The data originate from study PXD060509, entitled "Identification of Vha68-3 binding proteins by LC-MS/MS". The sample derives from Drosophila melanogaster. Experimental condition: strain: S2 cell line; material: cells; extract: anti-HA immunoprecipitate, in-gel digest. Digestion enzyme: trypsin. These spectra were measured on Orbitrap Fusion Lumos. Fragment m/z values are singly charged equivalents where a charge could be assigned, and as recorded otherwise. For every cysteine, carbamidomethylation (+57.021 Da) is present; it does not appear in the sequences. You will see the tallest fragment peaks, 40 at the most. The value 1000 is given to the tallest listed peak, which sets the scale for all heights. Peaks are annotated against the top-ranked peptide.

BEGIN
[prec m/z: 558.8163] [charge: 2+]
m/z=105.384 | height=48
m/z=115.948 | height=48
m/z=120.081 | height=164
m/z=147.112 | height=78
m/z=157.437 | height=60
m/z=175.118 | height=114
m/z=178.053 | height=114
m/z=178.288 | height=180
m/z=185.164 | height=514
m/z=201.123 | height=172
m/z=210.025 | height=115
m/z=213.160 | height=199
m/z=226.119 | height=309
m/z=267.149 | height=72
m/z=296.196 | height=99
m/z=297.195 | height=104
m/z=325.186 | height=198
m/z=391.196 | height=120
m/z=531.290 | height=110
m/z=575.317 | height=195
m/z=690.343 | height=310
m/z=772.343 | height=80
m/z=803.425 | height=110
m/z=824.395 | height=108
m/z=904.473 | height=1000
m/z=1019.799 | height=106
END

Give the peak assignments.
175.118 y1, 185.164 a2, 201.123 internal-VT, 213.160 b2, 296.196 b3-H2O, 391.196 y3, 575.317 y5, 690.343 y6, 803.425 y7, 904.473 y8

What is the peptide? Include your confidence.
LVTLDAIESR
Confidence in the match: 0.99
Runners-up: n/a

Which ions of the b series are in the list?
b2.

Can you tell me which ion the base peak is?
mz=904.473; ion=y8; description=the last 8 residues (TLDAIESR), charge 1+

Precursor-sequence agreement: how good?
The theoretical m/z is 558.8166, which gives an error of -0.5 ppm.

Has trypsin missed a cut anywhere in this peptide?
Missed sites: 0.